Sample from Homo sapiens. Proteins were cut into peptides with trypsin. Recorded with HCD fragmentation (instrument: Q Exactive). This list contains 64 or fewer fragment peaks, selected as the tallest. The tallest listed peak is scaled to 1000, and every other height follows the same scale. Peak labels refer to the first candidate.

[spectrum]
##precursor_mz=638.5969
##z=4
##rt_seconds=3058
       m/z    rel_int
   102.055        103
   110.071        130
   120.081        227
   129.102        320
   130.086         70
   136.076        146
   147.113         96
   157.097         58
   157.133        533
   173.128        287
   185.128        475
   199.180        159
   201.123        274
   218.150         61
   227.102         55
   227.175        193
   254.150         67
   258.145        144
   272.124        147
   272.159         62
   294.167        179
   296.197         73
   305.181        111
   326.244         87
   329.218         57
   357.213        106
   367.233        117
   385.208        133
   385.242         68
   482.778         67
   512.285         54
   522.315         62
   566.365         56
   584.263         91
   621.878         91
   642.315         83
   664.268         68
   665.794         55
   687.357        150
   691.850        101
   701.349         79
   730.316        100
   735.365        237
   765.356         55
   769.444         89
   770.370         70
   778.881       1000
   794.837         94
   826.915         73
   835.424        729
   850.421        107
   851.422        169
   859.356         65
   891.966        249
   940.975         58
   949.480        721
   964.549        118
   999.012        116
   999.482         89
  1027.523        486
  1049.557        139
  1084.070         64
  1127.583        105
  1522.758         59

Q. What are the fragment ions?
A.
ion	m/z
y1	147.113
y2	218.150
y3	305.181
y7	765.356
y11²⁺	642.315
y12²⁺	691.850
y13²⁺	735.365
y14²⁺	778.881
y15²⁺	835.424
y16²⁺	891.966
y17²⁺	949.480
y18²⁺	999.012
y19²⁺	1027.523
y20²⁺	1084.070
y21²⁺	1127.583
b2	185.128
b4	385.242
b8	769.444
y1-H2O	129.102
y1-NH3	130.086
y2-NH3	201.123
y14-NH3²⁺	770.370
y15-NH3²⁺	826.915
y17-NH3²⁺	940.975
b4-H2O	367.233
a2	157.133
internal GV	157.097
internal II-CO	199.180
internal II	227.175
internal ALS-H2O	254.150
internal SLG	258.145
internal GVD	272.124
internal ALS	272.159
internal SLGV	357.213
internal LGVD	385.208
H immonium	110.071

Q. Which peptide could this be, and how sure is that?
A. LALSLGVDIISSVQRPHC[Carbamidomethyl]SNVSAK
Confidence: secure
Next best: n/a